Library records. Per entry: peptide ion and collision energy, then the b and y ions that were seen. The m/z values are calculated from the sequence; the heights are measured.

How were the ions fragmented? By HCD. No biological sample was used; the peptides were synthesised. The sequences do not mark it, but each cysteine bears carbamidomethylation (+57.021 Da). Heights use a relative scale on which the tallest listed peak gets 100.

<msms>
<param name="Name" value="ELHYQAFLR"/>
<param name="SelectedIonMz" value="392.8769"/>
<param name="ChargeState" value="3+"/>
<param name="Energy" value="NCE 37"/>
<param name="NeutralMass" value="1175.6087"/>
<moz>175.119 218.139 288.203 380.193 435.271 467.748 506.309 634.367 797.430</moz>
<RelativeIntensity>84 3 100 17 84 3 33 7 9</RelativeIntensity>
<assignment>"y1" "y3^2" "y2" "b3" "y3" "y7^2" "y4" "y5" "y6"</assignment>
</msms>

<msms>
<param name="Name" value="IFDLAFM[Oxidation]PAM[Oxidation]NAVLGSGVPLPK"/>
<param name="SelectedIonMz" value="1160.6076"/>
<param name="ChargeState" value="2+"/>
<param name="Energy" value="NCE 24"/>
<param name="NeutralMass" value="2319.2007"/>
<moz>244.166 261.160 376.187 454.302 489.271 553.371 560.308 610.392 697.424 707.376 733.905 754.446 807.423 854.412 867.530 880.957 916.476 951.464 966.598 973.018 1022.502 1030.531 1037.635 1151.678 1169.537 1283.580 1298.714 1354.617 1369.751 1453.685 1466.804 1566.770 1613.839 1760.907 1831.944 1866.913</moz>
<RelativeIntensity>29 1 17 67 6 3 21 8 5 19 13 22 13 51 18 14 7 1 8 7 3 3 5 8 3 1 5 3 3 5 100 4 17 10 4 7</RelativeIntensity>
<assignment>"y2" "b2" "b3" "y4" "b4" "y5" "b5" "y6" "y7" "b6" "y15^2" "y8" "y16^2" "b7" "y9" "y17^2" "y18^2" "b8" "y10" "y19^2" "b9" "y20^2" "y11" "y12" "b10" "b11" "y13" "b12" "y14" "b13" "y15" "b14" "y16" "y17" "y18" "b18"</assignment>
</msms>

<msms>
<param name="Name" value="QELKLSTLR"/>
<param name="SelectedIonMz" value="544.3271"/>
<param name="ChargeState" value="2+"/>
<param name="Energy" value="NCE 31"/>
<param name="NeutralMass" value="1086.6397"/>
<moz>175.119 258.108 288.203 359.235 371.193 389.251 415.777 476.283 480.298 589.367 717.462 830.546 959.588</moz>
<RelativeIntensity>18 24 4 14 10 8 14 67 4 100 49 55 4</RelativeIntensity>
<assignment>"y1" "b2" "y2" "y6^2" "b3" "y3" "y7^2" "y4" "y8^2" "y5" "y6" "y7" "y8"</assignment>
</msms>

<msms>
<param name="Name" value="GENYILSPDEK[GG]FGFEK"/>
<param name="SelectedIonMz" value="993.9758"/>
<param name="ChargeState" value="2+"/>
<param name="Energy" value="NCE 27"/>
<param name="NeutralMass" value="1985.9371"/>
<moz>147.113 187.071 276.155 301.114 423.224 464.178 480.245 577.262 605.791 627.314 649.307 690.346 705.849 762.391 777.378 843.922 869.452 900.944 998.494 1113.521 1118.500 1210.574 1297.606 1360.638 1410.690 1507.706 1523.774 1686.837</moz>
<RelativeIntensity>3 8 5 42 3 61 15 37 6 18 5 14 2 4 12 3 9 2 12 5 2 90 100 1 74 1 18 2</RelativeIntensity>
<assignment>"y1" "b2" "y2" "b3" "y3" "b4" "y4" "b5" "y9^2" "y5" "y10^2" "b6" "y11^2" "y12^2" "b7" "y13^2" "y6" "y14^2" "y7" "y8" "b10" "y9" "y10" "b11" "y11" "b12" "y12" "y13"</assignment>
</msms>

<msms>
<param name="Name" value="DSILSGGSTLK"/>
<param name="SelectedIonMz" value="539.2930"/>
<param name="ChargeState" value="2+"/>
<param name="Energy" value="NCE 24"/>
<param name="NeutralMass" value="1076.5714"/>
<moz>147.113 203.066 316.150 381.721 429.234 438.263 505.298 516.266 562.320 649.352 762.436 875.520</moz>
<RelativeIntensity>2 5 23 1 6 2 2 2 18 59 100 4</RelativeIntensity>
<assignment>"y1" "b2" "b3" "y8^2" "b4" "y9^2" "y5" "b5" "y6" "y7" "y8" "y9"</assignment>
</msms>

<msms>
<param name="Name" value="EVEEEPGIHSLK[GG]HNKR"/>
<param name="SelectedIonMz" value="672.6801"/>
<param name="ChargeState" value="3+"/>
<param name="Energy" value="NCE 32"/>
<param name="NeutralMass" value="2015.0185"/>
<moz>175.119 229.118 303.214 358.161 417.257 498.789 554.316 567.318 623.860 652.371 700.897 765.418 796.454 829.940 894.461 909.538 943.995 996.570 1133.629 1400.787</moz>
<RelativeIntensity>6 7 1 2 3 3 6 17 3 8 100 9 4 15 31 4 1 10 7 1</RelativeIntensity>
<assignment>"y1" "b2" "y2" "b3" "y3" "y7^2" "y4" "y8^2" "y9^2" "y10^2" "y11^2" "y12^2" "y5" "y13^2" "y14^2" "y6" "y15^2" "y7" "y8" "y11"</assignment>
</msms>

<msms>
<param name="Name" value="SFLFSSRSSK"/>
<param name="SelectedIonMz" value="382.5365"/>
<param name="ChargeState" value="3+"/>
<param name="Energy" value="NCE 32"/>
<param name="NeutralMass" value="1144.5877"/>
<moz>147.113 235.108 321.177 326.175 399.709 456.251 564.310 651.342 798.410</moz>
<RelativeIntensity>13 19 3 8 30 11 16 100 51</RelativeIntensity>
<assignment>"y1" "b2" "y3" "y6^2" "y7^2" "y8^2" "y5" "y6" "y7"</assignment>
</msms>

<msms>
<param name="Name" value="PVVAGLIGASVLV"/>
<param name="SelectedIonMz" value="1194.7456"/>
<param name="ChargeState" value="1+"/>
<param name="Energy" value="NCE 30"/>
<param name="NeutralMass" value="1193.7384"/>
<moz>197.128 296.197 367.234 424.255 537.340 650.424 658.413 707.445 778.482 865.514 964.583 1077.667</moz>
<RelativeIntensity>16 33 21 47 100 39 3 18 24 15 3 4</RelativeIntensity>
<assignment>"b2" "b3" "b4" "b5" "b6" "b7" "y7" "b8" "b9" "b10" "b11" "b12"</assignment>
</msms>